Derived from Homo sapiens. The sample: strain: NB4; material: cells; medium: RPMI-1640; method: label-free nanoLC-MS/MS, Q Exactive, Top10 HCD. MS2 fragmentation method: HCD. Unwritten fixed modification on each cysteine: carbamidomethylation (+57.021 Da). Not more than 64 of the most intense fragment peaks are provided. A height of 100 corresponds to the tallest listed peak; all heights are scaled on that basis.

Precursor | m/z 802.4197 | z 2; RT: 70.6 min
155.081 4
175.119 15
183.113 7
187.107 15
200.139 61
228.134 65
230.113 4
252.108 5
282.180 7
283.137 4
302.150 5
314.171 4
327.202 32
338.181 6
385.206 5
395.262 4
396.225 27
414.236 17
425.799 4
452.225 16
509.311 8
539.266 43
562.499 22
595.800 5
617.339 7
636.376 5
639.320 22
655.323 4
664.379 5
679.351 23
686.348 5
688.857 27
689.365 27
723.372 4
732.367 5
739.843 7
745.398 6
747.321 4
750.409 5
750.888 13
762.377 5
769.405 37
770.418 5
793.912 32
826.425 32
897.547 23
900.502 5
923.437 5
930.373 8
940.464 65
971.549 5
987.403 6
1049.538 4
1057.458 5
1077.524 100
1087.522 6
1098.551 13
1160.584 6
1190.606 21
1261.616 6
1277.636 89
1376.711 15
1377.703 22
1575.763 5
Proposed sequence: NLVSIHNFNINYR 99%
Elemental formula: C72H110N22O20
Theoretical neutral mass: 1602.8267 Da
Precursor error: -1.1 ppm
Cleavages seen: 11 of 12
From protein: Bone marrow proteoglycan (PRG2, P13727)
Peak assignments: y_1 at 175.119, int(VS) at 187.107, a_2 at 200.139, b_2 at 228.134, int(HN) at 252.108, b_3 at 327.202, y_2 at 338.181, b_4-H2O at 396.225, b_4 at 414.236, y_3 at 452.225, b_5-H2O at 509.311, y_8^2 at 539.266, y_9^2 at 595.800, y_10^2 at 639.320, b_6 at 664.379, y_5 at 679.351, y_11^2 at 688.857, y_11^2+i at 689.365, y_12^2 at 745.398, precursor-NH3^2 at 793.912, y_6 at 826.425, y_7-NH3 at 923.437, y_7 at 940.464, y_8 at 1077.524, y_9 at 1190.606, y_10 at 1277.636, y_11 at 1376.711